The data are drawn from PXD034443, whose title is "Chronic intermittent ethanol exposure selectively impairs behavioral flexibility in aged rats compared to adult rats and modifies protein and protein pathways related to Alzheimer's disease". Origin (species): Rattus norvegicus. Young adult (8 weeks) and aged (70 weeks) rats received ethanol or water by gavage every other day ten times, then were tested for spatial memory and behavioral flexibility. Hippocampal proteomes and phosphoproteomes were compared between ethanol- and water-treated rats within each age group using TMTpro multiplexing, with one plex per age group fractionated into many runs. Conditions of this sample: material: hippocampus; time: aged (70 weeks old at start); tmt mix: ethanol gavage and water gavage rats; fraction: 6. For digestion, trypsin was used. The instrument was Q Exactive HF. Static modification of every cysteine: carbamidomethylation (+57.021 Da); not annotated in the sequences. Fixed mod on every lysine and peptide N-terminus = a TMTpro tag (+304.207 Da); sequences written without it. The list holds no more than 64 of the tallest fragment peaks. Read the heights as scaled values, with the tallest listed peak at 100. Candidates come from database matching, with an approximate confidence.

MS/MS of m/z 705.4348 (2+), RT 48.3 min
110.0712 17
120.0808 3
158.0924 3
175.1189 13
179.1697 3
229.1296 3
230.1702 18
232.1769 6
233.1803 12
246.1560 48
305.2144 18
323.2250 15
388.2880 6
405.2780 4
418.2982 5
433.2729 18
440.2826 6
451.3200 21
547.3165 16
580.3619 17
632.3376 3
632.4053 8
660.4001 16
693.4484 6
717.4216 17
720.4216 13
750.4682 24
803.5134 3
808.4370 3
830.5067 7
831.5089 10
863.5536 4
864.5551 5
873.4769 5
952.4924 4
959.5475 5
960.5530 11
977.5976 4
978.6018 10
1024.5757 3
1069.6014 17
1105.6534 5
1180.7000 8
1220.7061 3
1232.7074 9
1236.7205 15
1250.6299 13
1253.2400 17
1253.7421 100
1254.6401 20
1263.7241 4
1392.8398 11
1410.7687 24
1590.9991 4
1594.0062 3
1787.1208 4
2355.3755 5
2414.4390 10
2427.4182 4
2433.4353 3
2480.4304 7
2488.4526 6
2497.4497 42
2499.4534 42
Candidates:
#1 QNLGIEK (prob. 0.50)
#2 QNIGLEK (prob. 0.50)
Fragment matches (first sequence): 305.2144 [tag ion]; 405.2780 [a1]; 433.2729 [b1]; 451.3200 [y1]; 547.3165 [b2]; 580.3619 [y2]; 632.4053 [a3]; 660.4001 [b3]; 693.4484 [y3]; 717.4216 [b4]; 750.4682 [y4]; 830.5067 [b5]; 863.5536 [y5]; 959.5475 [b6]; 977.5976 [y6]